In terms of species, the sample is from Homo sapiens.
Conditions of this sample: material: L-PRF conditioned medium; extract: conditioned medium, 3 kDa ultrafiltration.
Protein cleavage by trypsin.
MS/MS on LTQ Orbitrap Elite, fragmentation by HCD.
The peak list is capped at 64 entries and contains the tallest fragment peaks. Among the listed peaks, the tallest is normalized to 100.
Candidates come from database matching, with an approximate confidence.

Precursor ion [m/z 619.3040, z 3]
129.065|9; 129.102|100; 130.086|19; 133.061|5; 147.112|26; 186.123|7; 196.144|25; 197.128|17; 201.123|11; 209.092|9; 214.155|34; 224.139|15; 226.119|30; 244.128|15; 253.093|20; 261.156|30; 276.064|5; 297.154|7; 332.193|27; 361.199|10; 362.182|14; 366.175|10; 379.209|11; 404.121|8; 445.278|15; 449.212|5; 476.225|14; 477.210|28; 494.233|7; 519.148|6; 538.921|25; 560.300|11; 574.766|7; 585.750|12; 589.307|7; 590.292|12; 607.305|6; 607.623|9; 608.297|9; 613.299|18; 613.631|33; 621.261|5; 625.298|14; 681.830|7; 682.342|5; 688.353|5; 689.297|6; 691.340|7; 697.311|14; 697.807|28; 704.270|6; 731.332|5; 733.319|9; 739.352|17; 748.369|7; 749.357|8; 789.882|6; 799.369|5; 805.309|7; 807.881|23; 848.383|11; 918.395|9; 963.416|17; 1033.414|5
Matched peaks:
ion	m/z
y1 +K	147.11
y2 +N	261.16
y3 +A	332.19
y4 +I	445.28
y5 +D	560.30
y6 +Q	688.35
y7 +C[Carbamidomethyl]	848.38
y8 +D	963.42
y10++ +GK	574.77
y11++ +T	625.30
y12++ +I	681.83
y13++ +D	739.35
y14++ +H	807.88
y14+++	538.92
b3 +QIH	379.21
b4 +D	494.23
y1-H2O	129.10
y1-NH3	130.09
y2-NH3	244.13
y14-NH3++	799.37
b2-H2O	224.14
b3-H2O	361.20
b3-NH3	362.18
b4-H2O	476.23
b4-NH3	477.21
b5-H2O	589.31
b5-NH3	590.29
b6-NH3	691.34
b7-NH3	748.37
b12-H2O++	697.31
b12-NH3++	697.81
a2	214.16
precursor-H2O+++	613.30
precursor-NH3+++	613.63
GK internal	186.12
HD internal	253.09
DC[Carbamidomethyl] internal	276.06
IHD internal	366.18
DC[Carbamidomethyl]Q internal	404.12
DC[Carbamidomethyl]QD internal	519.15
Suggested sequence: QIHDITGKDC[Carbamidomethyl]QDIANK
Confidence in the match: high
PTMs: carbamidomethylation on C10; Formula: C76H126N24O28S; Precursor error: +0.4 ppm; Matched intensity: 75%; Backbone bonds with an ion: 13 of 15; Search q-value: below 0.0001; Protein's organism: Homo sapiens; Measured neutral mass: 1854.890 Da; Termini: one end was not made by the enzyme